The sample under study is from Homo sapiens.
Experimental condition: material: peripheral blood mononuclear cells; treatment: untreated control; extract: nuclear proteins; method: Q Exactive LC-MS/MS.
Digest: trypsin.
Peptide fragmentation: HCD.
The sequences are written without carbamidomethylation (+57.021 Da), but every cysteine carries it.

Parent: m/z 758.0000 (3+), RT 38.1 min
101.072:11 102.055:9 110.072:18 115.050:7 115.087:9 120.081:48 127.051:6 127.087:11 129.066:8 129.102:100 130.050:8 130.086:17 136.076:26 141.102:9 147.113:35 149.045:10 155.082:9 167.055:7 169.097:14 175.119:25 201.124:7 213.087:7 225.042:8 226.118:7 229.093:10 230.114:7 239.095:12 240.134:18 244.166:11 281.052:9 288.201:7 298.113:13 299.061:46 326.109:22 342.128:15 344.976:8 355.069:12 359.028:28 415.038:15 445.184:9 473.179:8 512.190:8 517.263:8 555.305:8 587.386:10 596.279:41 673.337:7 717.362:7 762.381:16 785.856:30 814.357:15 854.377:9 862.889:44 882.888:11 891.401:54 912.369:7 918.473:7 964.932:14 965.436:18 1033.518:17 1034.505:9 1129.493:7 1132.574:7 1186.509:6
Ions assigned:
y1 175.119
y6 596.279
y10 912.369
y16++ 785.856
y17++ 814.357
y18++ 862.889
y19++ 891.401
y20++ 964.932
b2 115.050
b4 229.093
y18-NH3++ 854.377
y19-NH3++ 882.888
b5-NH3 326.109
b6-NH3 473.179
imm(F) 120.081
imm(Y) 136.076
y20++ 13C 965.436
Possible peptides: {"GGGGNFGPGPGSNFRGGSDGYGSGR via the M+1 peak": "45%", "GGGGN[Deamidated]FGPGPGSNFRGGSDGYGSGR": "40%"}
A deamidated peptide is hard to tell from a heavier isotope of the unmodified one.
From protein: Heterogeneous nuclear ribonucleoproteins A2/B1 (HNRNPA2B1, P22626) | Residues: 214-238 | Protein's organism: Homo sapiens | Measured neutral mass: 2270.978 Da (M+1 peak)